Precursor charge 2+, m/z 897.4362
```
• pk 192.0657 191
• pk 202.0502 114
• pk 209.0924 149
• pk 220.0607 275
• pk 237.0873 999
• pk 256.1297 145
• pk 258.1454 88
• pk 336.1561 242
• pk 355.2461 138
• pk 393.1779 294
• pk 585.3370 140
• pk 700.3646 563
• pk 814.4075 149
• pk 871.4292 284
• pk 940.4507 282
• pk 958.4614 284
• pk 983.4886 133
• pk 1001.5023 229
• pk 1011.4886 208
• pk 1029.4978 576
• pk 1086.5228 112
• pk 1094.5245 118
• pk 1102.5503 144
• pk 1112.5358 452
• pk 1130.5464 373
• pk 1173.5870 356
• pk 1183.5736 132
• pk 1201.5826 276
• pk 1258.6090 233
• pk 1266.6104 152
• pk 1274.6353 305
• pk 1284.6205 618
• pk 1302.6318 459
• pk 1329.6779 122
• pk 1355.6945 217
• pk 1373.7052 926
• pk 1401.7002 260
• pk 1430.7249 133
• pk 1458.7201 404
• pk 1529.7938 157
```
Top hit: RVVTEDNGSATATVGVW[+31.9898] [90%]
Calculated monoisotopic mass: 1792.8592 Da
Backbone bonds with an ion: 13 of 16
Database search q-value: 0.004
Protein match: Cytochrome b-c1 complex subunit 1, mitochondrial (ucr-1, P98080)
Location: 48-64
Order not fixed by the main ion series: R1-V3, T4-E5
Fragment annotation:
* 237.0873 = y1
* 258.1454 = internal-TVG
* 336.1561 = y2
* 355.2461 = b3
* 393.1779 = y3
* 585.3370 = b5
* 700.3646 = b6
* 814.4075 = b7
* 871.4292 = b8
* 940.4507 = b9-H2O
* 958.4614 = b9
* 1001.5023 = a10
* 1011.4886 = b10-H2O
* 1029.4978 = b10
* 1102.5503 = a11
* 1112.5358 = b11-H2O
* 1130.5464 = b11
* 1173.5870 = a12
* 1183.5736 = b12-H2O
* 1201.5826 = b12
* 1274.6353 = a13
* 1284.6205 = b13-H2O
* 1302.6318 = b13
* 1373.7052 = a14
* 1401.7002 = b14
* 1430.7249 = a15
* 1458.7201 = b15

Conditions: The sample under study is from Caenorhabditis elegans. The sample: strain: syp-4::ha(ie29); gfp::cosa-1(meIs8); genotype: HA-tagged SYP-4, GFP-tagged COSA-1; material: meiotic nuclei from germline; time: young adult (48 hours after L1); medium: peptone-enriched nematode growth medium with E. coli OP50; treatment: bait: anti-HA antibody (SYP-4::HA); extract: anti-HA immunoprecipitation, in-gel digestion. The digest was prepared with chymotrypsin.